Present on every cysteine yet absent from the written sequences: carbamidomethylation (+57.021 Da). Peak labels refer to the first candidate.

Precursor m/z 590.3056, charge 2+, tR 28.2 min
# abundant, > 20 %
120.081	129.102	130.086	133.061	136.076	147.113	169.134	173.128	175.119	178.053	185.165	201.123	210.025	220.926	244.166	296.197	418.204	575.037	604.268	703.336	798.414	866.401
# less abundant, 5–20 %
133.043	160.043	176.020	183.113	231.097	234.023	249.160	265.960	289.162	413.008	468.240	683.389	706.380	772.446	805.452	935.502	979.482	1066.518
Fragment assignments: 136.076 -> imm Y; 173.128 -> a2; 175.119 -> y1; 183.113 -> b2-H2O; 201.123 -> b2; 289.162 -> y2; 296.197 -> b3-H2O; 418.204 -> y3; 604.268 -> y5; 703.336 -> y6; 866.401 -> y7; 979.482 -> y8; 1066.518 -> y9
Best match: LSLYVADENR
Estimated confidence: 0.99
Modified residues: none
Monoisotopic mass: 1178.5932 Da
Error: +3.0 ppm
Bonds covered: 8 of 9
Protein match: E3 ubiquitin-protein ligase NEDD4-like (NEDD4L, Q96PU5)
Position in protein: 47-56

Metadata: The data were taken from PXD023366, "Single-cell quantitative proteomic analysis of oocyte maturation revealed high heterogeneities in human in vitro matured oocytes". The specimen is from Homo sapiens. Conditions of this sample: material: oocyte (single cell); time: metaphase II; treatment: in vitro maturation. The digestion used trypsin. The peptide ions were fragmented by HCD; the mass spectrometer was Q Exactive HF.